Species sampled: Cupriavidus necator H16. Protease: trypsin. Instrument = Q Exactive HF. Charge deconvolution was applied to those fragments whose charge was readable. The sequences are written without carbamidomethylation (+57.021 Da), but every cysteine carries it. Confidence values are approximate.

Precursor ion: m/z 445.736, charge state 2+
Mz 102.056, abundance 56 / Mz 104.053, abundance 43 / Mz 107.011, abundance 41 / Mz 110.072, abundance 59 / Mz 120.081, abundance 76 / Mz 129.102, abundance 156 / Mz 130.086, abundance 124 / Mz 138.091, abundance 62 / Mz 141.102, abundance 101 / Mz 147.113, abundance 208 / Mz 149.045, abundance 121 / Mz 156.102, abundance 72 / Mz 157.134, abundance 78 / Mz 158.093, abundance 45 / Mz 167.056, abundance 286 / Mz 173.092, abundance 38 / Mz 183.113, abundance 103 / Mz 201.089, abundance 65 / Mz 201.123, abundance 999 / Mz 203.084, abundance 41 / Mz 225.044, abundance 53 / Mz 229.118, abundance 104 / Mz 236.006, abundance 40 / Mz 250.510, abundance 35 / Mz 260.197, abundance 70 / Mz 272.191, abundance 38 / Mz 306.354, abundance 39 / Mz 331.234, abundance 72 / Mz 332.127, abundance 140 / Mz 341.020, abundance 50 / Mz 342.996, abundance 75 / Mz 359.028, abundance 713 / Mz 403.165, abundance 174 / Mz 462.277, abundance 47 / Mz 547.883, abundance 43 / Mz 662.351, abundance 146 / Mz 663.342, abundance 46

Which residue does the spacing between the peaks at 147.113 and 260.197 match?
The observed gap, 113.084, agrees with the residue mass of leucine or isoleucine (L/I), 113.084.

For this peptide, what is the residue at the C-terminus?
K, lysine.

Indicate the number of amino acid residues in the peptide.
8 residues.

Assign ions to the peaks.
y1 (147.113); y2 (260.197); y3 (331.234); y4 (462.277); y6 (662.351); b2 (229.118); y1-18 (129.102); y1-17 (130.086); a2 (201.123); internal AEM (332.127); internal AEMA (403.165); Imm-E (102.056); Imm-M (104.053)

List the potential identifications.
DLAEMAIK (confidence 98%)

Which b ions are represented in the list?
b2.

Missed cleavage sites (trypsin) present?
It has none.